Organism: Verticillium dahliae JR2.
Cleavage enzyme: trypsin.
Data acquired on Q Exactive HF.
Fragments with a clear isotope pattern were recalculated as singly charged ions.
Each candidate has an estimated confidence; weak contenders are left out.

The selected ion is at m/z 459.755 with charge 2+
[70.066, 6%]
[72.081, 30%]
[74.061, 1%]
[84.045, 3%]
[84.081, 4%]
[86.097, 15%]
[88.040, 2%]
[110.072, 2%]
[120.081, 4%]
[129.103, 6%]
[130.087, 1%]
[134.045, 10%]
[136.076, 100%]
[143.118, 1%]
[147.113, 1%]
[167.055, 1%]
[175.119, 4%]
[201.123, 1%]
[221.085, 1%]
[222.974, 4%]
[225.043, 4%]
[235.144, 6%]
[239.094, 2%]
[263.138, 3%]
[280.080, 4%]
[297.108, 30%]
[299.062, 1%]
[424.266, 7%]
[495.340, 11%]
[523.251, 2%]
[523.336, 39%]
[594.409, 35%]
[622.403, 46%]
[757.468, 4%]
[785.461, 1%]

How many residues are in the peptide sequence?
Residues: 8.

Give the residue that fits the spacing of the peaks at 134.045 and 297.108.
Observed 163.063, residue mass 163.063, matched to tyrosine (Y).

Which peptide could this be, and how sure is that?
RGPLVVYD (prob. 0.95)

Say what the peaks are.
134.05 -> y(1), 297.11 -> y(2), 424.27 -> b(4), 523.34 -> b(5), 622.40 -> b(6), 785.46 -> b(7), 495.34 -> a(5), 594.41 -> a(6), 757.47 -> a(7), 235.14 -> internal VY-CO, 263.14 -> internal VY, 70.07 -> Imm-P, 72.08 -> Imm-V, 86.10 -> Imm-L/I, 88.04 -> Imm-D, 136.08 -> Imm-Y

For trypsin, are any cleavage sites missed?
It contains 1, located after R1.

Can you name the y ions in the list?
y1 and y2.